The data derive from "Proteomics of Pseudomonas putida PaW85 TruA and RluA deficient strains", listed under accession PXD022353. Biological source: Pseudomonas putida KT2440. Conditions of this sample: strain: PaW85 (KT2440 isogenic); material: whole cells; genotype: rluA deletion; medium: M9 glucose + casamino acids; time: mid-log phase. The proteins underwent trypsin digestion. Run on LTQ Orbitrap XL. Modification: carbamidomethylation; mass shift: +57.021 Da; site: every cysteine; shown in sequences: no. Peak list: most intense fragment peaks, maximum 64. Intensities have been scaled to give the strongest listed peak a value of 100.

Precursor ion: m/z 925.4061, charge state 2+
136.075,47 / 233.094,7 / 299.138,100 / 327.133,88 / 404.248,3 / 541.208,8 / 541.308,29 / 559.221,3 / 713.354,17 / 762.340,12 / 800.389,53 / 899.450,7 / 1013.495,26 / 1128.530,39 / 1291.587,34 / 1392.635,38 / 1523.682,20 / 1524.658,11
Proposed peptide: YYMTYDNVSGDHSGLK
Assignment confidence: high
Other candidates: YYMTYDNVSGDHSGIK [very low]
These differ only by I and L, which have the same mass.
Error: -0.7 ppm
Explained intensity: 98%
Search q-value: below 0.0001
From protein: Outer membrane protein H1 (oprH, Q88NM2)
Residues: 78-93
Neutral mass: 1848.798 Da
Identified fragments for the leading candidate:
- y4, 404.248
- y5, 541.308
- y7, 713.354
- y8, 800.389
- y9, 899.450
- y10, 1013.495
- y11, 1128.530
- y12, 1291.587
- y13, 1392.635
- y14, 1523.682
- y14(2+), 762.340
- b2, 327.133
- b4, 559.221
- b4-H2O, 541.208
- a2, 299.138
- internal MT, 233.094
- immonium Y, 136.075